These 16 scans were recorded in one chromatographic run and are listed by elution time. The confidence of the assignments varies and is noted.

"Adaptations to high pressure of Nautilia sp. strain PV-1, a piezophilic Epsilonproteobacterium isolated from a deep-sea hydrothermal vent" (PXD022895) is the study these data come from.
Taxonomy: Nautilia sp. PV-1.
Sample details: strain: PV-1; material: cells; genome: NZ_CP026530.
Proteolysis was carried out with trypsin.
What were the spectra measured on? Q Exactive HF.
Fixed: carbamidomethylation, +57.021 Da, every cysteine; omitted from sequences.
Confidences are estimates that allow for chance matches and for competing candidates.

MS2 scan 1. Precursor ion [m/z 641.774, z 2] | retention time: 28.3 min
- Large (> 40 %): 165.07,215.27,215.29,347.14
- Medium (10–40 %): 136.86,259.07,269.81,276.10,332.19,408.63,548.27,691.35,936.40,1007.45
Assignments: y3 +NAK 332.19, y5 +TN(+0.98) 548.27, y9 936.40, y10 +A 1007.45, b2 +M(+15.99)Q 276.10, b3 +A 347.14, b2-17 259.07
Possible identities:
- M(+15.99)QAMDAATN(+0.98)NAK	0.85

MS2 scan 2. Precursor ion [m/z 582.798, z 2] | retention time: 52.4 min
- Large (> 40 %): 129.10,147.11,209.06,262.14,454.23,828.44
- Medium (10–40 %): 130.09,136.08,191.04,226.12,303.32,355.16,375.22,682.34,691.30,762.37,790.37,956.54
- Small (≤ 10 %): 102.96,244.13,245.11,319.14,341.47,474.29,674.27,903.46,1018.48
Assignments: y1 +K 147.11, y2 +D 262.14, y3 +I 375.22, y4 +V 474.29, y7 +PEQ 828.44, y8 +K 956.54, b2 +E(+21.98)G 209.06, b6 691.30, b7 +V 790.37, b8 +I 903.46, b9 +D 1018.48, y1-18 129.10, y1-17 130.09, y2-18 244.13, y2-17 245.11, b2-18 191.04, b3-18 319.14, b6-17 674.27, a7 762.37, internal PEQ 355.16, internal PEQV 454.23, internal PEQVID 682.34
Possible identities:
- EGKPEQVIDK with a sodium ion in place of a proton (+21.982 Da) (unlocalised)	0.90

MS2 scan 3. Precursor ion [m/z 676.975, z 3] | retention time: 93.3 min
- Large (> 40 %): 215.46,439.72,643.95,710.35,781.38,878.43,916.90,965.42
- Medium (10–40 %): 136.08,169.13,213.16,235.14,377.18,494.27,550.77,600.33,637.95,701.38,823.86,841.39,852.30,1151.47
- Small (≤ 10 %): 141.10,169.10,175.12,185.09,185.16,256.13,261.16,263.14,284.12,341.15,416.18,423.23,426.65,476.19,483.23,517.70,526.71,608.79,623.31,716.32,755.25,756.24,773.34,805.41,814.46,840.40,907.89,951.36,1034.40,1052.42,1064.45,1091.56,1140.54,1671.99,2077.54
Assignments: y1 +R 175.12, y3 +FT 423.23, y4 +A 494.27, y5 +E 623.31, y6 +S 710.35, y7 +A 781.38, y8 +P 878.43, y8^2 439.72, y9^2 +S 483.23, y13^2 716.32, y14^2 +N 773.34, y15^2 +T 823.86, y17^2 +GE 916.90, y18^2 +P 965.42, y18^3 643.95, b9 951.36, b10 +L 1064.45, b11 +S 1151.47, y17-18^2 907.89, a2 169.13, internal PA-28 141.10, internal PA 169.10, internal SP 185.09, internal SPA 256.13, internal PGE 284.12
Possible identities:
- VPGETNTDDLSPASEAFTR with a sodium ion in place of a proton (+21.982 Da); the site is not settled	0.90

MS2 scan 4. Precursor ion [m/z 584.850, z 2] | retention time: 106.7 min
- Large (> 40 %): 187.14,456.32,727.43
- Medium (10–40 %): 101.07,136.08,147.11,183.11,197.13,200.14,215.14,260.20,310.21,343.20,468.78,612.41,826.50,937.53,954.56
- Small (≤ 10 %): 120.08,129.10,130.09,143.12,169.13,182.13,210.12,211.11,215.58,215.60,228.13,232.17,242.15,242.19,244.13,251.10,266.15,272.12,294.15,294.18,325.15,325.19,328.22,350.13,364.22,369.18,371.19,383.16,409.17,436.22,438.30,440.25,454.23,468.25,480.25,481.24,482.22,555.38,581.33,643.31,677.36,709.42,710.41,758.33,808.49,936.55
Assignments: y1 +K 147.11, y2 +L 260.20, y4 +PV 456.32, y5 +V 555.38, y6 +G 612.41, y7 +N(+0.98) 727.43, y7^2 364.22, y8 +V 826.50, y9 +Q 954.56, b2 +TL 215.14, b3 +Q 343.20, y1-18 129.10, y1-17 130.09, y2-18 242.19, y4-18 438.30, y7-17 710.41, y9-17 937.53, b2-18 197.13, b3-18 325.19, a2 187.14, internal QV-28 200.14, internal QV 228.13, internal LQ 242.15, internal VN(+0.98)G 272.12, internal PVL 310.21, internal N(+0.98)GVP 369.18, internal VN(+0.98)GV 371.19, Imm-Q 101.07
Possible identities:
- TLQVN(+0.98)GVPVLK	0.99

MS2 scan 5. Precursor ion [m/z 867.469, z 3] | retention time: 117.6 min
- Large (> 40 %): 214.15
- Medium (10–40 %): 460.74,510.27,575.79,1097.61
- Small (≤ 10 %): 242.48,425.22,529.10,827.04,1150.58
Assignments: y11 1097.61, b8^2 425.22, b9^2 +A 460.74, b10^2 +V 510.27, b11 +M 1150.58, b11^2 575.79
Possible identities:
- RLENAGAHAVMPLAAPIGSGLGVQNR with an M+1 precursor	0.60

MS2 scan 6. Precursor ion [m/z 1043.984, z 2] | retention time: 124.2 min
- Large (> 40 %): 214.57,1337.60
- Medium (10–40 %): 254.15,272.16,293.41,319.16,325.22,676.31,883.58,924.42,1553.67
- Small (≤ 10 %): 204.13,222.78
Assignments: y2 +GK 204.13, y3 +N(+0.98) 319.16, y6 +LDE 676.31, y8 +TF 924.42, y12 1337.60, y14 +SE 1553.67, b3 +LGT 272.16, b3-18 254.15
Possible identities:
- LGTVYSEPMNATFLDEN(+0.98)GK	0.90

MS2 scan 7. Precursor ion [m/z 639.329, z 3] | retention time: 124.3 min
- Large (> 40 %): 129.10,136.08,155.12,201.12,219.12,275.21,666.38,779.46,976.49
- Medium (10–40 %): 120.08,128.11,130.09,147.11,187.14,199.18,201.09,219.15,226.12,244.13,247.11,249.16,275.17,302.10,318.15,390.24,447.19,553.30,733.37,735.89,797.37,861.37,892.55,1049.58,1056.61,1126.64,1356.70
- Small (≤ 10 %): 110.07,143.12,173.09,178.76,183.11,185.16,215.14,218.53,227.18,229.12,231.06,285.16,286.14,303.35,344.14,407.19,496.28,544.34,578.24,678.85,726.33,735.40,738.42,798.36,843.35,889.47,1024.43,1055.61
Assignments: y1 +K 147.11, y2 +K 275.21, y3 +D 390.24, y4 +Y 553.30, y5 +L 666.38, y6 +L 779.46, y7 +I 892.55, y8 +Y 1055.61, y9 +A 1126.64, y11 +N(+0.98)D 1356.70, y11^2 678.85, y12^2 +L 735.40, b2 +M(+15.99)V 247.11, b3 +A 318.15, b4 +E 447.19, b8 861.37, b9 +Y 1024.43, y1-18 129.10, y1-17 130.09, b2-64 183.11, b5-64 496.28, b7-64 726.33, b8-64 797.37, b8-18 843.35, a2 219.12, internal AE-28 173.09, internal IL-28 199.18, internal AE 201.09, internal LN(+0.98)-28 201.12, internal IL 227.18, internal LN(+0.98) 229.12, internal N(+0.98)D 231.06, internal DK 244.13, internal N(+0.98)DA 302.10, internal LN(+0.98)D 344.14, internal YDK 407.19, Imm-Y 136.08
Possible identities:
- M(+15.99)VAELN(+0.98)DAYILLYDKK	0.98

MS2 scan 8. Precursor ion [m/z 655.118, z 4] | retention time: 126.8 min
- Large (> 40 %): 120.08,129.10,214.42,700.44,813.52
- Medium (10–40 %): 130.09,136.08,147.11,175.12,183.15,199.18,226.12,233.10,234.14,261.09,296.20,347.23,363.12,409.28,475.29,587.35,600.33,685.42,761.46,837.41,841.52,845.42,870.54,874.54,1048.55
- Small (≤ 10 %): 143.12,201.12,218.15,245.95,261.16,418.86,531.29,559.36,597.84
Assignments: y1 +K 147.11, y2 +S 234.14, y3 +L 347.23, y5 +GA 475.29, y7 +PI 685.42, y9 +GK 870.54, y16^2 845.42, b5 587.35, b6 +I 700.44, b7 +I 813.52, y1-18 129.10, y1-17 130.09, y4-17^2 201.12, a5 559.36, internal PVV 296.20, internal PVVI 409.28, Imm-Y 136.08
Possible identities:
- KYPVVIILNDNEM(+15.99)SIGKPIGALSK with an M+2 precursor	0.90

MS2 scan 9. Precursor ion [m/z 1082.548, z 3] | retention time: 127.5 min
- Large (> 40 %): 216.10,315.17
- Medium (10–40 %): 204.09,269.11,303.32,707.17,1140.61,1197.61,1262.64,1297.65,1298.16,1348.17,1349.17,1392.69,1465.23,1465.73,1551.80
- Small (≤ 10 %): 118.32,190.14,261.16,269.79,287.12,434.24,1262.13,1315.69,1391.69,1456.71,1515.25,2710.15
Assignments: y2 +NK 261.16, y12 1315.69, y14 +HV 1551.80, y22^2 1197.61, y23^2 +E 1262.13, y24^2 +A 1297.65, y25^2 +T 1348.17, y26^2 +S 1391.69, y27^2 +F 1465.23, b2 +SQ 216.10, b3 +V 315.17, y27-17^2 1456.71, y23^2 M+1 1262.64, y24^2 M+1 1298.16, y27^2 M+1 1465.73
Possible identities:
- SQVFSTAEDNQTAVTIHVLQGEAELAKDNK with an M+2 precursor	0.90

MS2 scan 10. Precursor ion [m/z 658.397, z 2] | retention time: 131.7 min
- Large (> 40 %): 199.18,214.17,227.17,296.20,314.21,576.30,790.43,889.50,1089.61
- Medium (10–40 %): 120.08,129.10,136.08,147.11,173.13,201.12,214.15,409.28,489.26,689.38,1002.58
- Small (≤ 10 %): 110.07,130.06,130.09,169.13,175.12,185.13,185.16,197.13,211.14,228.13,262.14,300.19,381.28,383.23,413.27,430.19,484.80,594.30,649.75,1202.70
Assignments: y1 +K 147.11, y2 +D 262.14, y5 +GGL 489.26, y6 +S 576.30, y7 +I 689.38, y8 +T 790.43, y9 +V 889.50, y10 +I 1002.58, y11 +S 1089.61, y12 +L 1202.70, b2 +LL 227.17, b3 +S 314.21, y1-18 129.10, y1-17 130.09, b3-18 296.20, b4-18 409.28, a2 199.18, internal LS-28 173.13, internal LS 201.12, internal GGL 228.13, internal SIV 300.19, internal LSIV 413.27
Possible identities:
- LLSIVTISGGLDK	0.99

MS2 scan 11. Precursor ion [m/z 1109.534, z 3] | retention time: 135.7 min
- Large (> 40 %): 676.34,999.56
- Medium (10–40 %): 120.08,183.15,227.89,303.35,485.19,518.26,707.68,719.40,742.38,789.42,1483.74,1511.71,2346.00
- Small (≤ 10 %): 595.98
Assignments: y6 518.26, y8 +GT 676.34, y9 +I 789.42, y11 +PI 999.56, y16 1483.74, y16^2 742.38, internal PNSGE 485.19, Imm-F 120.08
Possible identities:
- FVNNEGLMSEGGTLFSASPNSGEPIIGTAGTGGR with an M+2 precursor	0.60

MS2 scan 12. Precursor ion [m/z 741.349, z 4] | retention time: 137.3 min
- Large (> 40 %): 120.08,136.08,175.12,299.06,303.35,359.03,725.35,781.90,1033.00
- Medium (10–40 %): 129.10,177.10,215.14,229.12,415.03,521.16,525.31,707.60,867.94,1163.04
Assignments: y1 +R 175.12, y12^2 725.35, y13^2 +I 781.90, y15^2 +TA 867.94, y19^2 1033.00, y21^2 +ME 1163.04, a2 177.10, internal VE 229.12, Imm-F 120.08
Possible identities:
- GFGFVEMESGADTAIEELDGKDFQGRR with an M+1 precursor	0.60

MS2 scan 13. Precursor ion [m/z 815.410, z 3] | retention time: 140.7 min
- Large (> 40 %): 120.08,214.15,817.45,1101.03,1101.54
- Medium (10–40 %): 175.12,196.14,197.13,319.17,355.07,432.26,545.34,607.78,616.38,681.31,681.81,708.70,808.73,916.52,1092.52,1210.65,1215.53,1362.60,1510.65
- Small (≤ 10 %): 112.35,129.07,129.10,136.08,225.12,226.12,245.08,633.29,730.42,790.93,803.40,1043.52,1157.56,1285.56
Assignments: y1 +R 175.12, y3 +SG 319.17, y4 +I 432.26, y5 +I 545.34, y6 +A 616.38, y7 +N 730.42, y8 +S 817.45, y9 +V 916.52, y11 +FF 1210.65, y14^2 +RVD 790.93, y19^2 1101.54, y19-18^2 1092.52, b2-17 225.12, b10-18 1215.53, b11-18 1362.60, b11-18^2 681.81, b12-17 1510.65, a2 214.15, internal DE 245.08, Imm-F 120.08
Possible identities:
- QIDEDFDRVDFFVSNAIISGR with an M+1 precursor	0.90

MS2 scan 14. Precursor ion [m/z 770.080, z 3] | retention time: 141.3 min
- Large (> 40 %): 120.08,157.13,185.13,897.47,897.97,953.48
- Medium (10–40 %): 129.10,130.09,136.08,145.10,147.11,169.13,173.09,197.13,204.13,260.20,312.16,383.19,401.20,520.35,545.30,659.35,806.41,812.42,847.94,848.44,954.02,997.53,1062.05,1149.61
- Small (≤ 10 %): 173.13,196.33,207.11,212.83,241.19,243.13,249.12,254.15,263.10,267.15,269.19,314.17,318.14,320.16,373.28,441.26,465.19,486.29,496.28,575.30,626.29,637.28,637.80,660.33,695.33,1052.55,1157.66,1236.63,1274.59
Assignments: y1 +K 147.11, y2 +L 260.20, y3 +I 373.28, y4 +F 520.35, y13^2 812.42, y14^2 +A 847.94, y15^2 +V 897.47, y16^2 +I 954.02, y17^2 +S 997.53, y18^2 +E 1062.05, b2 +AI 185.13, b3 +E 314.17, b4 +S 401.20, y1-18 129.10, y1-17 130.09, b4-18 383.19, b5-18 496.28, a2 157.13, internal IE 243.13, internal DF 263.10, internal VANR 441.26, Imm-F 120.08, Imm-Y 136.08, y14^2 M+1 848.44, y15^2 M+1 897.97
Possible identities:
- AIESIVANRPYESLEDFILK with an M+1 precursor	0.99

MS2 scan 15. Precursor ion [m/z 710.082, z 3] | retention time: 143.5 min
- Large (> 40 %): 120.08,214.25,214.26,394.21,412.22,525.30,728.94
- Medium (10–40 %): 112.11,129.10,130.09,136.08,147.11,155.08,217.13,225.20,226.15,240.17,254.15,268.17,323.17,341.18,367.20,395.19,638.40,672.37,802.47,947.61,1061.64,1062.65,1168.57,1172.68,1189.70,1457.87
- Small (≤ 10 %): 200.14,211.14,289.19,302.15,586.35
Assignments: y1 +K 147.11, y3 +AA 289.19, y6 +HVI 638.40, y9 +PLV 947.61, y11 +GG 1061.64, y12 +Q 1189.70, y15^2 +PGI 728.94, y16^2 +F 802.47, b2 +(+26.02)-IN 254.15, b3 +S 341.18, b4 +A 412.22, b5 +I 525.30, b6 +F 672.37, y1-18 129.10, y1-17 130.09, y2-18 200.14, y12-17 1172.68, b3-18 323.17, b4-18 394.21, b4-17 395.19, a1 112.11, a2 226.15, internal PG 155.08, internal PL 211.14, internal PGI 268.17, internal FPG 302.15, Imm-F 120.08, y11 M+1 1062.65
Possible identities:
- (+26.02)-INSAIFPGIQGGPLVHVIAAK	0.90

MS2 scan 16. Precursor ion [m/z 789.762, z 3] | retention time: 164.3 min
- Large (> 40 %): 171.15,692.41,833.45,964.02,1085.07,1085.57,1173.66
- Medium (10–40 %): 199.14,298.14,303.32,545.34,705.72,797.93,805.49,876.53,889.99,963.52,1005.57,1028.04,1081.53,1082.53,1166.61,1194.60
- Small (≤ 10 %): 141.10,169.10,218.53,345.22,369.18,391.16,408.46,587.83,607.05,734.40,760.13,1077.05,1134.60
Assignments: -
Possible identities: no confident match